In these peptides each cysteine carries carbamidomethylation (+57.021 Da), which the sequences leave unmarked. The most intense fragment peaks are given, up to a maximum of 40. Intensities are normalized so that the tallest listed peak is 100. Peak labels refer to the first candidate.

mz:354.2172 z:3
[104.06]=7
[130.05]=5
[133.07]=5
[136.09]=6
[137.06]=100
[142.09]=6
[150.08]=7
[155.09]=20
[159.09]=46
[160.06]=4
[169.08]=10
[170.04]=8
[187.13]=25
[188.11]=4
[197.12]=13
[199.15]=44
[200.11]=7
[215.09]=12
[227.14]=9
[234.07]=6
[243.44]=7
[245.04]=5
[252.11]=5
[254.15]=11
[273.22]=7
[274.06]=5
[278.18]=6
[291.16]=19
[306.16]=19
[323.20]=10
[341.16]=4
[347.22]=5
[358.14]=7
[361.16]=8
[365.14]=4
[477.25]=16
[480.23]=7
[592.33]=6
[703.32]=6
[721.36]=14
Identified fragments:
155.09	y1 +K(+8.01)
291.16	y2 +K(+8.01)
477.25	y3 +W
592.33	y4 +D
721.36	y5 +E
361.16	y5 2+
227.14	b2 +IL
137.06	y1-H2O
273.22	y2-H2O
703.32	y5-H2O
323.20	b3-NH3
199.15	a2
159.09	immonium W
Sequence: ILIEDWK(+8.01)K(+8.01), 0.99
PTMs: a heavy SILAC label on K7 and a heavy SILAC label on K8; Calculated monoisotopic mass: 1059.6299 Da; Precursor mass error: -0.1 ppm; Backbone bonds with an ion: 6 of 7; From protein: Glucosidase 2 subunit beta (PRKCSH, P14314); Species: Homo sapiens; Residues the ladder does not order: none

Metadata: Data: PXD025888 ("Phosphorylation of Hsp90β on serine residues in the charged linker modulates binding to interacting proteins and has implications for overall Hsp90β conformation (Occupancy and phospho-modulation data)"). Sample source (organism): Homo sapiens. Instrument | Orbitrap Fusion. Low-resolution MS/MS; allow 0.5 m/z on fragment masses.